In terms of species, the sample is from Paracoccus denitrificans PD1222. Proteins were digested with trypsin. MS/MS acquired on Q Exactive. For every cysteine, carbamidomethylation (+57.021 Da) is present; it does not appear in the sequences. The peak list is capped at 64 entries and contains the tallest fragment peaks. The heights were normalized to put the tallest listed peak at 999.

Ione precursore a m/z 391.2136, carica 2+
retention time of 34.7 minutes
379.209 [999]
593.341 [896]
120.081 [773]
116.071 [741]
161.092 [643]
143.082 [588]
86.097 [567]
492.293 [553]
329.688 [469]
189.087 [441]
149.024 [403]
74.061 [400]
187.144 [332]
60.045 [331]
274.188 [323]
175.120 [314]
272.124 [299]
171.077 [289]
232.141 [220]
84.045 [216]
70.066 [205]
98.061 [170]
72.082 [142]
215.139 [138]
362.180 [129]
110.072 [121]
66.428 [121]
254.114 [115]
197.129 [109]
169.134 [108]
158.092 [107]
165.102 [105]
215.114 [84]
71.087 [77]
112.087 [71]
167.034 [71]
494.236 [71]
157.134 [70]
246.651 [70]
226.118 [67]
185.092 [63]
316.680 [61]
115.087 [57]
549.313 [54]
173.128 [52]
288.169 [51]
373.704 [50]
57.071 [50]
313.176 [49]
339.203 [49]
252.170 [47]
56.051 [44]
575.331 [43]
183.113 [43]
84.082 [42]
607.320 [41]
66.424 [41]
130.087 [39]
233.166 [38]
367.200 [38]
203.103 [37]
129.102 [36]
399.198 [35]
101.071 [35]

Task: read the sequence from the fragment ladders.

The precursor sits at m/z 391.2136 with charge 2+, so the neutral mass is 780.413 Da.

y series, C-terminal end first, starting from the mass of water plus a proton (19.018):
y1 175.120: +156.102 = R
y2 232.141: +57.021 = G
y3 379.209: +147.068 = F
y4 492.293: +113.084 = L/I
y5 593.341: +101.048 = T
From the last y ion to the whole peptide (MH+): 188.08 = a gap consistent with G + M, or S + T

So far the sequence reads [188.08]TLFGR, with masses in place of the unread parts. Each L may be isoleucine.

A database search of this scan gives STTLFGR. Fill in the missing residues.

ST weighs 188.080, for the gap of 188.08.
Whole peptide: calculated 780.413 Da, measured 780.413.

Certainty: confident
Peak labels:
60.045 → a1+
74.061 → T immonium
86.097 → L/I immonium
112.087 → R-NH3 immonium
120.081 → F immonium
158.092 → y1-NH3+
161.092 → a2+
171.077 → b2-H2O+
175.120 → y1+
185.092 → int TT-H2O
187.144 → int TL-CO
189.087 → b2+
197.129 → int TL-H2O
203.103 → int TT
215.114 → y2-NH3+
215.139 → int TL
232.141 → y2+
246.651 → y4++
272.124 → b3-H2O+
288.169 → y5-H2O++
362.180 → y3-NH3+
379.209 → y3+
492.293 → y4+
575.331 → y5-H2O+
593.341 → y5+